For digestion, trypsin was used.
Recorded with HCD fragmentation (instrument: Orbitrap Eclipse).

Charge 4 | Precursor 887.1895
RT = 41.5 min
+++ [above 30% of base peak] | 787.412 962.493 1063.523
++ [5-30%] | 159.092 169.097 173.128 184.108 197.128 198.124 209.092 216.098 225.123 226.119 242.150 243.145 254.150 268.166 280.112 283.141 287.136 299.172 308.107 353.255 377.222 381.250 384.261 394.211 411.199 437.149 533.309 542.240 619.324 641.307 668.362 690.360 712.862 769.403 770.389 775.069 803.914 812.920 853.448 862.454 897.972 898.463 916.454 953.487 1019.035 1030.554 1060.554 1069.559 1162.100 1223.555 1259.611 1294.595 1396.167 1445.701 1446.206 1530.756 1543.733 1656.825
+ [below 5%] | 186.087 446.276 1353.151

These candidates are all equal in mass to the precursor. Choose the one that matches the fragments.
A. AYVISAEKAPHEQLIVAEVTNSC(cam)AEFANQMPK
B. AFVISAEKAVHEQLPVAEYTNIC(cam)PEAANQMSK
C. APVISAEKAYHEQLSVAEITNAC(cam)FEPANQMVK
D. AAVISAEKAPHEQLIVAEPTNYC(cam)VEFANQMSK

Candidate C: APVISAEKAYHEQLSVAEITNAC(cam)FEPANQMVK.

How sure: high, 99%
Annotated peaks:
377.222,y3
619.324,y5
690.360,y6
787.412,y7
394.211,y7 2+
916.454,y8
1063.523,y9
1223.555,y10
1294.595,y11
169.097,b2
268.166,b3
381.250,b4
668.362,b7
1030.554,b10
712.862,b13 2+
769.403,b14 2+
812.920,b15 2+
862.454,b16 2+
897.972,b17 2+
962.493,b18 2+
1019.035,b19 2+
1069.559,b20 2+
1162.100,b22 2+
775.069,b22 3+
770.389,y7-NH3
803.914,b15-H2O 2+
853.448,b16-H2O 2+
953.487,b18-H2O 2+
1060.554,b20-H2O 2+
353.255,a4
186.087,internal NA
197.128,internal PV
216.098,internal TN
242.150,internal QL
280.112,internal C(cam)F-CO
283.141,internal PAN
287.136,internal TNA
308.107,internal C(cam)F
411.199,internal PANQ
437.149,internal C(cam)FE
542.240,internal PANQM
641.307,internal PANQMV